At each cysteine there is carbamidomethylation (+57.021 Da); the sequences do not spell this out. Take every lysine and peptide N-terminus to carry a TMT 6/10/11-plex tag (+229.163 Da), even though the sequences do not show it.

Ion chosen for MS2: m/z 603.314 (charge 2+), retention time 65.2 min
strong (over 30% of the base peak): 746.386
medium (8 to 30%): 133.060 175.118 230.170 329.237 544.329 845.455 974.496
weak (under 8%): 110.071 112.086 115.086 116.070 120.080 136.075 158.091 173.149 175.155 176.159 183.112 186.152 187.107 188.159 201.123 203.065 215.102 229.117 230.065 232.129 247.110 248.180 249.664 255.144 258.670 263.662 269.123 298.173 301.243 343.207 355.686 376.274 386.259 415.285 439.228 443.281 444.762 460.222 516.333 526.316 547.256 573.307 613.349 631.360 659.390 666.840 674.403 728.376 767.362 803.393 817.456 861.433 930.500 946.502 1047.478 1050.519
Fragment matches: 133.060 is y1 +N; 232.129 is y2 +V; 329.237 is b1 +V; 386.259 is b2 +G; 443.281 is b3 +G; 544.329 is b4 +T; 631.360 is b5 +S; 746.386 is b6 +D; 845.455 is b7 +V; 974.496 is b8 +E; 215.102 is y2-NH3; 526.316 is b4-H2O; 613.349 is b5-H2O; 728.376 is b6-H2O; 301.243 is a1; 415.285 is a3; 516.333 is a4; 817.456 is a7; 946.502 is a8; 201.123 is int. VE-CO; 203.065 is int. SD; 229.117 is int. VE; 230.170 is tag ion
Call: VGGTSDVEVN (confident)
Modifications: only the fixed ones
Chemical formula: C47[13C]4H85N12[15N]O20
Calculated mass: 1204.6138 Da
Share of listed intensity explained: 72%
Bonds covered: 9 of 9
Precursor neutral mass: 1204.613 Da
Termini: one end was not made by the enzyme

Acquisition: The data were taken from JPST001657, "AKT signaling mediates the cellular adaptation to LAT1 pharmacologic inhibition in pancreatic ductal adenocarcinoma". The sample was prepared from Homo sapiens. Sample details: strain: MIA PaCa-2; material: cells. The proteins had been digested by trypsin. Spectrometer: Q Exactive.